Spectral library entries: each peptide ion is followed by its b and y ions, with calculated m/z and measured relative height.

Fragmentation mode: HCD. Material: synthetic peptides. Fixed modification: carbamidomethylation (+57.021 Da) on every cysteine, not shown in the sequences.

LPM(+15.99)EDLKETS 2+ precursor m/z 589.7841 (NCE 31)
106.050(3.8) (y1)
207.098(13.7) (y2)
211.144(6.0) (b2)
336.140(1.9) (y3)
358.180(1.0) (b3)
464.235(5.8) (y4)
484.716(2.6) (y8²⁺)
486.739(4.0) (b8²⁺)
533.242(100.0) (y9²⁺)
537.263(6.9) (b9²⁺)
577.319(5.4) (y5)
602.249(9.5) (b5)
692.346(4.5) (y6)
715.333(5.9) (b6)
821.389(8.1) (y7)
843.428(2.4) (b7)
968.424(10.0) (y8)
972.471(3.1) (b8)
1065.477(3.9) (y9)

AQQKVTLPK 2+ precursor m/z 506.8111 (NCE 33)
147.113(17.6) (y1)
200.103(27.7) (b2)
244.166(100.0) (y2)
328.162(9.2) (b3)
328.690(0.8) (b6²⁺)
343.234(0.6) (y6²⁺)
357.250(7.9) (y3)
385.232(1.1) (b7²⁺)
407.263(2.3) (y7²⁺)
456.257(3.4) (b4)
458.297(12.7) (y4)
471.293(3.4) (y8²⁺)
555.325(8.7) (b5)
557.366(14.5) (y5)
656.373(9.9) (b6)
685.461(18.0) (y6)
769.457(13.5) (b7)
813.519(24.0) (y7)
941.578(0.7) (y8)

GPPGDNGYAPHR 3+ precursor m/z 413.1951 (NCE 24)
155.081(20.6) (b2)
156.593(0.3) (y2²⁺)
175.119(5.0) (y1)
205.119(4.0) (y3²⁺)
240.638(1.3) (y4²⁺)
252.134(1.1) (b3)
309.156(0.2) (b4)
312.178(2.0) (y2)
322.169(0.3) (y5²⁺)
350.680(0.4) (y6²⁺)
407.701(1.3) (y7²⁺)
409.231(24.6) (y3)
424.183(0.8) (b5)
465.215(1.0) (y8²⁺)
480.268(14.0) (y4)
493.726(4.0) (y9²⁺)
538.226(1.3) (b6)
542.252(100.0) (y10²⁺)
590.778(0.3) (y11²⁺)
595.247(3.3) (b7)
643.331(4.8) (y5)
700.353(5.5) (y6)
758.310(1.4) (b8)
814.395(3.7) (y7)
829.348(0.3) (b9)
929.422(3.0) (y8)
986.444(6.2) (y9)